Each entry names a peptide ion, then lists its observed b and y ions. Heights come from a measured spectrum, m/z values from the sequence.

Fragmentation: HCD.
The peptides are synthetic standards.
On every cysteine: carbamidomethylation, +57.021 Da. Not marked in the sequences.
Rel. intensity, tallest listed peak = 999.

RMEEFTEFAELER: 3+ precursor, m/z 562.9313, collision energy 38
(175.1190,686) y_1 / (209.0994,46) b_3²⁺ / (304.1616,162) y_2 / (417.1915,201) b_3 /
(417.2456,406) y_3 / (546.2341,572) b_4 / (546.2882,388) y_4 / (617.3253,999) y_5 /
(693.3025,327) b_5 / (764.3937,613) y_6 / (794.3502,200) b_6 / (893.4363,214) y_7 /
(923.3928,672) b_7

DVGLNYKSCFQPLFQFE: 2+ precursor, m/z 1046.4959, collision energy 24
(148.0604,88) y_1 / (272.1241,108) b_3 / (295.1288,197) y_2 / (385.2082,85) b_4 /
(423.1874,281) y_3 / (499.2511,81) b_5 / (570.2559,203) y_4 / (656.8032,100) b_11²⁺ /
(662.3144,120) b_6 / (705.3295,140) b_12²⁺ / (761.8716,193) b_13²⁺ / (780.3926,999) y_6 /
(835.4058,155) b_14²⁺ / (899.4351,288) b_15²⁺ / (908.4512,100) y_7 / (939.4482,86) y_15²⁺ /
(972.9693,413) b_16²⁺ / (1184.5405,77) b_10 / (1312.5990,452) b_11 / (1522.7358,101) b_13

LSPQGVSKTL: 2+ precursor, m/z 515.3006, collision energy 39
(132.1019,428) y_1 / (201.1234,410) b_2 / (233.1496,746) y_2 / (274.1761,18) y_5²⁺ /
(361.2445,320) y_3 / (366.7162,48) y_7²⁺ / (415.2425,999) y_8²⁺ / (426.2347,15) b_4 /
(448.2766,519) y_4 / (458.7585,36) y_9²⁺ / (483.2562,145) b_5 / (547.3450,81) y_5 /
(582.3246,17) b_6 / (604.3665,927) y_6 / (732.4250,255) y_7 / (829.4778,343) y_8 /
(898.4993,22) b_9 / (916.5098,77) y_9

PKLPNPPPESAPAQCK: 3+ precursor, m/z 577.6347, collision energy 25
(147.1128,81) y_1 / (226.1550,100) b_2 / (275.6710,23) b_5²⁺ / (302.1496,517) y_5²⁺ /
(307.1435,43) y_2 / (324.1974,406) b_6²⁺ / (337.6682,58) y_6²⁺ / (339.2391,148) b_3 /
(372.7238,366) b_7²⁺ / (421.2502,87) b_8²⁺ / (485.7715,263) b_9²⁺ / (494.2318,92) y_9²⁺ /
(506.2391,43) y_4 / (529.2875,174) b_10²⁺ / (542.7582,329) y_10²⁺ / (550.3348,360) b_5 /
(564.8060,373) b_11²⁺ / (591.2846,999) y_11²⁺ / (603.2919,885) y_5 / (647.3875,252) b_6 /
(674.3290,115) y_6 / (696.8325,64) y_13²⁺ / (753.3745,121) y_14²⁺ / (761.3610,297) y_7 /
(890.4036,82) y_8 / (970.5356,45) b_9 / (987.4564,521) y_9 / (1057.5676,46) b_10 /
(1084.5092,164) y_10 / (1128.6047,95) b_11

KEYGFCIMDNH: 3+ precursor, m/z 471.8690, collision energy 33
(156.0768,999) y_1 / (258.1448,60) b_2 / (258.5972,22) y_4²⁺ / (270.1197,175) y_2 /
(313.1526,13) b_5²⁺ / (385.1466,174) y_3 / (395.1545,15) y_6²⁺ / (421.2082,31) b_3 /
(478.2296,193) b_4 / (497.1995,12) y_8²⁺ / (516.1871,354) y_4 / (625.2980,194) b_5 /
(629.2712,122) y_5 / (785.3287,73) b_6 / (789.3018,11) y_6 / (898.4128,16) b_7

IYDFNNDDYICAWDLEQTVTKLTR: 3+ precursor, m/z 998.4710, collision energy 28
(175.1190,121) y_1 / (276.1666,155) y_2 / (277.1547,483) b_2 / (389.2507,257) y_3 /
(392.1816,947) b_3 / (473.7876,45) y_8²⁺ / (517.3456,97) y_4 / (538.3090,44) y_9²⁺ /
(539.2500,58) b_4 / (594.8510,104) y_10²⁺ / (618.3933,320) y_5 / (652.3644,115) y_11²⁺ /
(653.2930,45) b_5 / (717.4617,140) y_6 / (745.4041,205) y_12²⁺ / (767.3359,27) b_6 /
(780.9227,186) y_13²⁺ / (818.5094,259) y_7 / (860.9380,774) y_14²⁺ / (882.3629,37) b_7 /
(917.4800,538) y_15²⁺ / (946.5680,298) y_8 / (997.3898,94) b_8 / (999.0117,697) y_16²⁺ /
(1056.5251,375) y_17²⁺ / (1075.6106,328) y_9 / (1114.0386,416) y_18²⁺ / (1160.4531,45) b_9 /
(1171.0601,456) y_19²⁺ / (1188.6947,322) y_10 / (1228.0815,512) y_20²⁺ / (1273.5371,34) b_10 /
(1301.6157,354) y_21²⁺ / (1303.7216,362) y_11 / (1359.1293,743) y_22²⁺ / (1359.6233,999) b_22²⁺ /
(1440.6609,107) y_23²⁺ / (1489.8009,240) y_12 / (1560.8380,157) y_13 / (1720.8687,197) y_14 /
(1833.9528,40) y_15

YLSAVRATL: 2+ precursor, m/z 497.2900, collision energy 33
(132.1019,18) y_1 / (233.1496,9) y_2 / (277.1547,114) b_2 / (304.1867,1) y_3 /
(315.7003,1) y_6²⁺ / (359.2163,2) y_7²⁺ / (364.1867,15) b_3 / (381.2189,3) b_7²⁺ /
(415.7584,1) y_8²⁺ / (435.2238,2) b_4 / (460.2878,37) y_4 / (559.3562,79) y_5 /
(630.3933,108) y_6 / (690.3933,5) b_6 / (717.4254,999) y_7 / (761.4304,3) b_7 /
(830.5094,108) y_8 / (862.4781,5) b_8

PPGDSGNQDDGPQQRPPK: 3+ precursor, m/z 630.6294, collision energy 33
(147.1128,24) y_1 / (195.1128,30) b_2 / (244.1656,109) y_2 / (252.1343,8) b_3 /
(313.1927,10) y_5²⁺ / (341.2183,442) y_3 / (367.1612,178) b_4 / (377.2219,22) y_6²⁺ /
(425.7483,369) y_7²⁺ / (454.1932,77) b_5 / (454.2591,999) y_8²⁺ / (497.3195,227) y_4 /
(511.2147,96) b_6 / (511.7725,215) y_9²⁺ / (569.2860,28) y_10²⁺ / (625.3780,274) y_5 /
(633.3153,41) y_11²⁺ / (690.3367,19) y_12²⁺ / (718.8475,50) y_13²⁺ / (762.3635,149) y_14²⁺ /
(775.3350,218) b_15²⁺ / (819.8770,57) y_15²⁺ / (823.8613,28) b_16²⁺ / (848.3877,259) y_16²⁺ /
(850.4894,229) y_7 / (868.3431,221) b_9 / (896.9141,635) y_17²⁺ / (907.5108,364) y_8 /
(983.3701,358) b_10 / (1022.5378,137) y_9 / (1040.3916,83) b_11 / (1137.5647,83) y_10

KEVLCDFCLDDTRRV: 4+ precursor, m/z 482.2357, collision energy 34
(118.0863,415) y_1 / (258.1448,148) b_2 / (266.1717,341) y_4²⁺ / (274.1874,43) y_2 /
(323.6852,218) y_5²⁺ / (357.2133,342) b_3 / (381.1987,135) y_6²⁺ / (437.7407,483) y_7²⁺ /
(470.2973,338) b_4 / (517.7560,999) y_8²⁺ / (531.3362,53) y_4 / (591.2902,516) y_9²⁺ /
(630.3279,75) b_5 / (646.3631,53) y_5 / (648.8037,397) y_10²⁺ / (728.8190,84) y_11²⁺ /
(745.3549,311) b_6 / (892.4233,68) b_7

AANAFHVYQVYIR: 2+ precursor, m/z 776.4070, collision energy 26
(175.1190,425) y_1 / (257.1244,237) b_3 / (328.1616,457) b_4 / (539.2957,282) y_8²⁺ /
(550.3348,173) y_4 / (612.2889,441) b_6 / (612.8298,296) y_9²⁺ / (705.3699,341) y_11²⁺ /
(711.3573,347) b_7 / (841.4567,692) y_6 / (940.5251,733) y_7 / (1077.5840,999) y_8 /
(1101.5476,172) b_10 / (1224.6523,499) y_9

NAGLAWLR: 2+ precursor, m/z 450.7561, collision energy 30
(175.1190,116) y_1 / (186.0873,378) b_2 / (243.1088,165) b_3 / (273.1634,3) y_4²⁺ /
(288.2030,75) y_2 / (329.7054,10) y_5²⁺ / (356.1928,29) b_4 / (393.7347,1) y_7²⁺ /
(427.2299,6) b_5 / (474.2823,207) y_3 / (545.3195,543) y_4 / (658.4035,187) y_5 /
(715.4250,999) y_6 / (786.4621,117) y_7

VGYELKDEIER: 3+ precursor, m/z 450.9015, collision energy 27
(157.0972,62) b_2 / (175.1190,36) y_1 / (209.1264,2) y_3²⁺ / (304.1616,23) y_2 /
(320.1605,6) b_3 / (395.2087,39) y_6²⁺ / (417.2456,32) y_3 / (449.2031,6) b_4 /
(451.7507,114) y_7²⁺ / (516.2720,83) y_8²⁺ / (546.2882,44) y_4 / (588.7928,6) b_10²⁺ /
(597.8037,250) y_9²⁺ / (626.3144,999) y_10²⁺ / (661.3151,162) y_5 / (789.4101,120) y_6 /
(902.4942,81) y_7 / (934.4517,3) b_8 / (1031.5367,26) y_8

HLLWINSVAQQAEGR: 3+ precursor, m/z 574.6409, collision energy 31
(175.1190,62) y_1 / (232.1404,170) y_2 / (251.1503,156) b_2 / (275.6605,19) b_4²⁺ /
(280.6430,9) y_5²⁺ / (332.2025,37) b_5²⁺ / (344.6723,12) y_6²⁺ / (361.1830,92) y_3 /
(364.2343,129) b_3 / (380.1908,20) y_7²⁺ / (389.2239,47) b_6²⁺ / (432.2201,338) y_4 /
(432.7400,125) b_7²⁺ / (482.2742,11) b_8²⁺ / (517.7927,16) b_9²⁺ / (550.3137,315) b_4 /
(560.2787,380) y_5 / (663.3977,311) b_5 / (688.3373,410) y_6 / (759.3744,999) y_7 /
(777.4406,166) b_6 / (858.4428,90) y_8 / (864.4727,244) b_7 / (945.4749,107) y_9 /
(963.5411,55) b_8 / (1034.5781,50) b_9 / (1059.5178,40) y_10 / (1162.6367,24) b_10

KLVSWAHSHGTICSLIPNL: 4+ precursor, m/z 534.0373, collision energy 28
(132.1019,322) y_1 / (242.1863,30) b_2 / (246.1448,131) y_2 / (341.2547,25) b_3 /
(343.1976,943) y_3 / (402.2122,41) b_11³⁺ / (439.9069,48) b_12³⁺ / (493.2505,94) b_13³⁺ /
(522.2612,179) b_14³⁺ / (559.9559,53) b_15³⁺ / (597.6505,32) b_16³⁺ / (602.8147,56) b_11²⁺ /
(659.3568,743) b_12²⁺ / (739.3721,140) b_13²⁺ / (782.8881,685) b_14²⁺ / (816.4284,84) y_7 /
(839.4301,999) b_15²⁺ / (895.9722,294) b_16²⁺